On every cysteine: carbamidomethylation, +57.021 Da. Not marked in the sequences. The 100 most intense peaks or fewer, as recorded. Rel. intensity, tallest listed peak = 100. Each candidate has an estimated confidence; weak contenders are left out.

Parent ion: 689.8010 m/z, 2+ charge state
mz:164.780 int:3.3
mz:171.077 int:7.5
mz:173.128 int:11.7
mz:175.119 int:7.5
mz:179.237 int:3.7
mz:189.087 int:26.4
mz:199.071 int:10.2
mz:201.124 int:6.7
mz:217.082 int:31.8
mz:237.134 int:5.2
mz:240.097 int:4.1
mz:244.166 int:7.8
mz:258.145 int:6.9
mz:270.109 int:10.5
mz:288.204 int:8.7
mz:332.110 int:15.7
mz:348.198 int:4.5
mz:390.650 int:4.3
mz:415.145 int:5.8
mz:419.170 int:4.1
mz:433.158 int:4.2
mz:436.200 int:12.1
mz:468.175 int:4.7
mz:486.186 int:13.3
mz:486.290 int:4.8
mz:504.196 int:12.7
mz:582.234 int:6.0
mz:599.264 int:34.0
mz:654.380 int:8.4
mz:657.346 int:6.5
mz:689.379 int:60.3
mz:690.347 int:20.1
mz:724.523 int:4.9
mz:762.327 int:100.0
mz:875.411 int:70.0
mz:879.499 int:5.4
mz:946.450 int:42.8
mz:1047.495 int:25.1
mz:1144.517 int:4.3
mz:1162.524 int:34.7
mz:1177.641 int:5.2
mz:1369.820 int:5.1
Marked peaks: y1+ +R 175.119, y3+ +CT 436.200, y4+ +Y 599.264, y5+ +Y 762.327, y6+ +L 875.411, y7+ +A 946.450, y8+ +T 1047.495, y9+ +D 1162.524, b2+ +SE 217.082, b3+ +D 332.110, b4+ +T 433.158, b5+ +A 504.196, y3-NH3+ 419.170, y4-NH3+ 582.234, y9-H2O+ 1144.517, b2-H2O+ 199.071, b4-H2O+ 415.145, b5-H2O+ 486.186, a2+ 189.087
Call: SEDTALYYCTR
Probability: 0.99
Precursor error: +0.3 ppm; Explained intensity: 69%; Backbone bonds with an ion: 8 of 10

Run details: The study covers Homo sapiens and Mus musculus. The sample: material: testis lysate; treatment: anti-WSB2 pull-down. The peptides result from digestion with trypsin. The spectra were recorded on Orbitrap Fusion Lumos. Note that fragments of known charge are reported as if singly charged.